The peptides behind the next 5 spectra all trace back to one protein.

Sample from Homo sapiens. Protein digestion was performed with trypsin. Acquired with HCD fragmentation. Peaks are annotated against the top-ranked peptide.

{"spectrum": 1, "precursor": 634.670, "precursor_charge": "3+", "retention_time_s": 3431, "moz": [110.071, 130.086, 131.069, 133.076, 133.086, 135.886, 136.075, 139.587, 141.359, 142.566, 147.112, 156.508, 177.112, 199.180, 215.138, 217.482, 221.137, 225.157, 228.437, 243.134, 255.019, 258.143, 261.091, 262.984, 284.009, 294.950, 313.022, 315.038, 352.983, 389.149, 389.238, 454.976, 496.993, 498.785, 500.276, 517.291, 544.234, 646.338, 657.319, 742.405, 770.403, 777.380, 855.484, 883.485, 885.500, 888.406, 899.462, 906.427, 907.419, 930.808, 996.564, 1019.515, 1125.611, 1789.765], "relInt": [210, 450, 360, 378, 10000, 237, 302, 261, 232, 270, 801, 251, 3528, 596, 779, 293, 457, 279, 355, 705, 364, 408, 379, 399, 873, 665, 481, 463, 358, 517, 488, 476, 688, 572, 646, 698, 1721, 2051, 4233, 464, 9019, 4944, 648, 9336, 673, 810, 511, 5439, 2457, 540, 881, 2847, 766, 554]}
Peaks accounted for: 147.112 (y(1) +K), 389.238 (y(3) +LE), 517.291 (y(4) +Q), 646.338 (y(5) +E), 777.380 (y(6) +M), 906.427 (y(7) +E), 1019.515 (y(8) +L), 544.234 (b(4)), 657.319 (b(5) +L), 770.403 (b(6) +L), 883.485 (b(7) +L), 996.564 (b(8) +L), 498.785 (b(8) 2+), 1125.611 (b(9) +E), 130.086 (y(1)-NH3), 258.143 (y(2)-H2O), 500.276 (y(4)-NH3), 888.406 (y(7)-H2O), 742.405 (a(6)), 855.484 (a(7)), 215.138 (int EL-CO), 243.134 (int EL), 261.091 (int EM), 389.149 (int MEQ)
Candidates, best first:
#1 EREELLLLEMEQLEK: probable, 90%

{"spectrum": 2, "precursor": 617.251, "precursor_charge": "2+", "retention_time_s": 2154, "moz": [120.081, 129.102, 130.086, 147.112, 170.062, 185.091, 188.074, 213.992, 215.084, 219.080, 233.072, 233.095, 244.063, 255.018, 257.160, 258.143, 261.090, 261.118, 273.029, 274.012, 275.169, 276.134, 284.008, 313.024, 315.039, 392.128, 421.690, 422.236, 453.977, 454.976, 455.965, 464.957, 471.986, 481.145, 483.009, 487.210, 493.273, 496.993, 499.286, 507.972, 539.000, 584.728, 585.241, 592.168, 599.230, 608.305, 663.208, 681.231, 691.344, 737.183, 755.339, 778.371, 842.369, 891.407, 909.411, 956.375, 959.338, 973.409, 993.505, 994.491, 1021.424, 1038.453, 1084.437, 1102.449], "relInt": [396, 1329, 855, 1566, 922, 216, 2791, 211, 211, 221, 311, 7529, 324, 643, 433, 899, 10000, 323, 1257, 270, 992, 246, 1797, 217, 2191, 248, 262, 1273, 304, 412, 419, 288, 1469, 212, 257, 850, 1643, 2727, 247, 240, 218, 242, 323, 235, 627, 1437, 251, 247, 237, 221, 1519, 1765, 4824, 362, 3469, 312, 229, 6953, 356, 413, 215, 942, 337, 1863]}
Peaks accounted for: 147.112 (y(1) +K), 275.169 (y(2) +Q), 422.236 (y(3) +F), 493.273 (y(4) +A), 608.305 (y(5) +D), 755.339 (y(6) +M(ox)), 842.369 (y(7) +S), 421.690 (y(7) 2+), 973.409 (y(8) +M), 487.210 (y(8) 2+), 1102.449 (y(9) +E), 261.090 (b(2) +ME), 392.128 (b(3) +M), 959.338 (b(8)), 129.102 (y(1)-H2O), 130.086 (y(1)-NH3), 257.160 (y(2)-H2O), 258.143 (y(2)-NH3), 778.371 (y(7)-CH4SO), 909.411 (y(8)-CH4SO), 956.375 (y(8)-NH3), 1038.453 (y(9)-CH4SO), 1084.437 (y(9)-H2O), 233.095 (a(2)), 219.080 (int MS), 276.134 (int FQ), 120.081 (imm(F))
Candidates, best first:
#1 MEMSM(ox)DAFQK: secure, 99%

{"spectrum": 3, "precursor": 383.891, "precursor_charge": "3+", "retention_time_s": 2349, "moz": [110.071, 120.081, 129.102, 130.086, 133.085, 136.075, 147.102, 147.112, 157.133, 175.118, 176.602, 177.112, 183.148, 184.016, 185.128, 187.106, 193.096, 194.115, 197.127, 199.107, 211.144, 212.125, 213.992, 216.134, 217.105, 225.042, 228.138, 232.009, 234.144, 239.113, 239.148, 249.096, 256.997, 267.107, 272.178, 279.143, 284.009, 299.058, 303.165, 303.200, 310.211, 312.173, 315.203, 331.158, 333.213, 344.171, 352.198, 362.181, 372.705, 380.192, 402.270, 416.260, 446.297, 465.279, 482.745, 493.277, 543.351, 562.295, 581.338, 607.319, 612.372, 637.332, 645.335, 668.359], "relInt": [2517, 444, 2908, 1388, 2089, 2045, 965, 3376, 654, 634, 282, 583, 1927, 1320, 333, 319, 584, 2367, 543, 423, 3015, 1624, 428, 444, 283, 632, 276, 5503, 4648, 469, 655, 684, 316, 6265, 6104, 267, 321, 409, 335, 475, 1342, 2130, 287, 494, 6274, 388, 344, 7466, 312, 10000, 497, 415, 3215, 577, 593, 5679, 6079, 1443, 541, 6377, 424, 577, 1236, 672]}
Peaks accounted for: 147.112 (y(1) +K), 234.144 (y(2) +S), 333.213 (y(3) +V), 446.297 (y(4) +L), 543.351 (y(5) +P), 272.178 (y(5) 2+), 267.107 (b(2) +HE), 380.192 (b(3) +I), 493.277 (b(4) +L), 607.319 (b(5) +N), 129.102 (y(1)-H2O), 130.086 (y(1)-NH3), 216.134 (y(2)-H2O), 315.203 (y(3)-H2O), 249.096 (b(2)-H2O), 362.181 (b(3)-H2O), 344.171 (b(6)-NH3 2+), 239.113 (a(2)), 352.198 (a(3)), 465.279 (a(4)), 183.148 (int PL-CO), 187.106 (int VS), 211.144 (int PL), 310.211 (int PLV), 110.071 (imm(H))
Candidates, best first:
#1 HEILNPLVSK: secure, 99%

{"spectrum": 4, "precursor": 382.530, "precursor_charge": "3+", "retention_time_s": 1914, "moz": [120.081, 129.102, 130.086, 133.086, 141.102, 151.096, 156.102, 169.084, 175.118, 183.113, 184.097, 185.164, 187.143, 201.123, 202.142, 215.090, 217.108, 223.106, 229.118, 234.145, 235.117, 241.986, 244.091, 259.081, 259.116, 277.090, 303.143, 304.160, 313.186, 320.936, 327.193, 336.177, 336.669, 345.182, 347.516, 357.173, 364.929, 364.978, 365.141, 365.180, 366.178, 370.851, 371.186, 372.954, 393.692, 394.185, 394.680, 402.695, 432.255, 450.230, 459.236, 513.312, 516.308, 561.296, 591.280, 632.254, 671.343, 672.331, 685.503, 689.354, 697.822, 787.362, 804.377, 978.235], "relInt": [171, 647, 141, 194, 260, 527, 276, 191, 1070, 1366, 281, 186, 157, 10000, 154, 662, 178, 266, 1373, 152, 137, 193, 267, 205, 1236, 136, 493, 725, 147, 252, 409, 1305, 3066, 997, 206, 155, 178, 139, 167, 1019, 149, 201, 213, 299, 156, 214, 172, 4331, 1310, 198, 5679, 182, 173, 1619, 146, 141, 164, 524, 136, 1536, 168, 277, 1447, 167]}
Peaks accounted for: 175.118 (y(1) +R), 304.160 (y(2) +E), 432.255 (y(3) +K), 561.296 (y(4) +E), 689.354 (y(5) +Q), 345.182 (y(5) 2+), 804.377 (y(6) +D), 402.695 (y(6) 2+), 459.236 (y(7) 2+ +L), 229.118 (b(2) +DL), 671.343 (y(5)-H2O), 672.331 (y(5)-NH3), 336.177 (y(5)-H2O 2+), 336.669 (y(5)-NH3 2+), 787.362 (y(6)-NH3), 393.692 (y(6)-H2O 2+), 394.185 (y(6)-NH3 2+), 450.230 (y(7)-H2O 2+), 201.123 (a(2)), 244.091 (int DQ), 357.173 (int LDQ)
Candidates, best first:
#1 DLLDQEKER: secure, 99%

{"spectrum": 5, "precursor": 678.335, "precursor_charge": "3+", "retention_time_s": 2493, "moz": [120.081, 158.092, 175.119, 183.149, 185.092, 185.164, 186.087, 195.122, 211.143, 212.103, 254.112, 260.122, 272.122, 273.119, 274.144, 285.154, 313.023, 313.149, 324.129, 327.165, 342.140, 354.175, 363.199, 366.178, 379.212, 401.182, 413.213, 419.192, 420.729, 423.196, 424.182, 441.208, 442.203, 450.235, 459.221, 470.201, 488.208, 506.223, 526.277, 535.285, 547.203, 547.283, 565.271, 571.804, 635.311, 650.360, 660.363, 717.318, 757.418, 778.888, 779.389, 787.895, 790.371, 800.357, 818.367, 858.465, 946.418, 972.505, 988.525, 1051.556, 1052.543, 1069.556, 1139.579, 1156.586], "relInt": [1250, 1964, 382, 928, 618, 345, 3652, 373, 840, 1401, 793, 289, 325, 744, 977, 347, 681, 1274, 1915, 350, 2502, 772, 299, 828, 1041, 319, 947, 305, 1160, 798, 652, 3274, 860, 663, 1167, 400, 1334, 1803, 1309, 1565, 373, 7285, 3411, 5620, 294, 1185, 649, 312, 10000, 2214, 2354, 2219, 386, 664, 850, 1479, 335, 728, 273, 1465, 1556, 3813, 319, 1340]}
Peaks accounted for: 175.119 (y(1) +R), 363.199 (y(3) +TS), 450.235 (y(4) +S), 547.283 (y(5) +P), 274.144 (y(5) 2+), 660.363 (y(6) +L), 757.418 (y(7) +P), 379.212 (y(7) 2+), 858.465 (y(8) +T), 972.505 (y(9) +N), 1069.556 (y(10) +P), 535.285 (y(10) 2+), 1156.586 (y(11) +S), 787.895 (y(15) 2+), 186.087 (b(2) +NA), 273.119 (b(3) +S), 459.221 (b(5) +SV), 420.729 (y(8)-H2O 2+), 1051.556 (y(10)-H2O), 1052.543 (y(10)-NH3), 526.277 (y(10)-H2O 2+), 1139.579 (y(11)-NH3), 778.888 (y(15)-H2O 2+), 779.389 (y(15)-NH3 2+), 342.140 (b(4)-H2O), 441.208 (b(5)-H2O), 946.418 (b(10)-H2O), 158.092 (a(2)), 183.149 (int PL-CO), 185.092 (int PS), 211.143 (int PL), 212.103 (int PN), 254.112 (int PSS-H2O), 272.122 (int PSS), 313.149 (int PNT), 419.192 (int PSSF), 506.223 (int PSSFS), 120.081 (imm(F))
Candidates, best first:
#1 NASSVPSSFSPNTPLPSTSR: secure, 99%

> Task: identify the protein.
Serine/threonine-protein phosphatase 4 regulatory subunit 4 (PPP4R4, Q6NUP7).

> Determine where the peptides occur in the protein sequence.
HEILNPLVSK (171-180), MEMSMDAFQK (678-687), DLLDQEKER (693-701), EREELLLLEMEQLEK (700-714), NASSVPSSFSPNTPLPSTSR (824-843).

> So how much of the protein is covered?
7%, that is 62 of 873 residues.